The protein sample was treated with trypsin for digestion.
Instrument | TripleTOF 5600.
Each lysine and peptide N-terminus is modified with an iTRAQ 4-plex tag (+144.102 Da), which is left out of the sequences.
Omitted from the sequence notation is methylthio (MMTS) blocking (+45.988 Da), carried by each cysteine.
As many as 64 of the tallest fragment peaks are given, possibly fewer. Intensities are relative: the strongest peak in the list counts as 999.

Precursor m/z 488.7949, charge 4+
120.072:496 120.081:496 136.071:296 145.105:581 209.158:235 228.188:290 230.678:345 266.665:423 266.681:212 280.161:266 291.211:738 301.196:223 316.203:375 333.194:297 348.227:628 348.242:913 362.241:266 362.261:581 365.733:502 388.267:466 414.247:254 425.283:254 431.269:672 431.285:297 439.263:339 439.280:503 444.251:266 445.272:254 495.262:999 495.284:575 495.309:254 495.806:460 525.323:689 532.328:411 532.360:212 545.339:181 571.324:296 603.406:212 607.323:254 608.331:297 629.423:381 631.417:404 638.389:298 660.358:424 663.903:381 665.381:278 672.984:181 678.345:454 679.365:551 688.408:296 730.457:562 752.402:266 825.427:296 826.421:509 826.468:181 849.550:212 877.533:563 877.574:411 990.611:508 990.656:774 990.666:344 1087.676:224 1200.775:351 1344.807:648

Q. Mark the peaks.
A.
y1 +K 291.211
y2 +G 348.242
y3 +M[Oxidation] 495.262
y5 +GL 665.381
y5++ 333.194
y6 +S 752.402
b1++ +K 209.158
b2 +D 532.328
b2++ 266.665
b3++ +V 316.203
b4 +V 730.457
b4++ 365.733
b5 +F 877.533
b5++ 439.280
b6 +L 990.611
b6++ 495.806
b7 +P 1087.676
b8 +I 1200.775
b10 +SG 1344.807
y3-CH4SO 431.269
y6-CH4SO 688.408
b10-H2O++ 663.903
a3 603.406
immonium F 120.081

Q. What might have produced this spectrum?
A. KDVVFLPISGLM[Oxidation]GK
Reliability: high

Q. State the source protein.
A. T10O22.4 (Q9LM39), residues 319 to 332 (other genes whose proteins hold it: 4).